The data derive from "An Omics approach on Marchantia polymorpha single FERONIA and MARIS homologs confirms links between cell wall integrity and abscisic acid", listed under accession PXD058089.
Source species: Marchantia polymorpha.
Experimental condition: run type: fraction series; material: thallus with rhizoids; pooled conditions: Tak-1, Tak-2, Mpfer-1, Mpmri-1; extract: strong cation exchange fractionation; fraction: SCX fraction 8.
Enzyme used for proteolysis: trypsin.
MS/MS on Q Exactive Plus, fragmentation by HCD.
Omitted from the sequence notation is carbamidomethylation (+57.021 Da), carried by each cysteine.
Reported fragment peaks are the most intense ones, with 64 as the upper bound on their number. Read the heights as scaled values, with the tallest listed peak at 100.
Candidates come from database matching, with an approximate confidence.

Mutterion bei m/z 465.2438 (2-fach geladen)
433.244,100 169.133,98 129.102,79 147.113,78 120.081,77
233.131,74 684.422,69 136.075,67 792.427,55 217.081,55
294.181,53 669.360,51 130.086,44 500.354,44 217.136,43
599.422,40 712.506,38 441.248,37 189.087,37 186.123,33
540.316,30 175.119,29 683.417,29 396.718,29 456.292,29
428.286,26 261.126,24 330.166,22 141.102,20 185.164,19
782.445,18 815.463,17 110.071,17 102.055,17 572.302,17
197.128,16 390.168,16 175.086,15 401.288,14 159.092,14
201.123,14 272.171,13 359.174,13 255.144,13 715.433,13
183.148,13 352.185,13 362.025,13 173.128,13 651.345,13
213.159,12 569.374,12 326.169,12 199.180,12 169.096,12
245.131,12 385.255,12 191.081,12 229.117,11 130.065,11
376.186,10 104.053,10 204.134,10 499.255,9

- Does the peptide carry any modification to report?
  Yes. Present: oxidation on M1.

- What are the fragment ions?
  147.113 = y1, 294.181 = y2, 441.248 = y3, 540.316 = y4, 669.360 = y5, 782.445 = y6, 261.126 = b2, 390.168 = b3, 129.102 = y1-18, 130.086 = y1-17, 651.345 = y5-18, 197.128 = b2-64, 326.169 = b3-64, 233.131 = a2, 433.244 = p-64^2, 376.186 = EVF internal, 102.055 = immonium E, 104.053 = immonium M, 120.081 = immonium F

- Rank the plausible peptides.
  M(ox)LEVFFK (0.99)
Probable second peptide in the scan: LMNLALPR (2+, m/z 464.28): 175.119 = y1, 245.131 = b2, 272.171 = y2, 359.174 = b3, 385.255 = y3, 456.292 = y4, 569.374 = y5, 683.417 = y6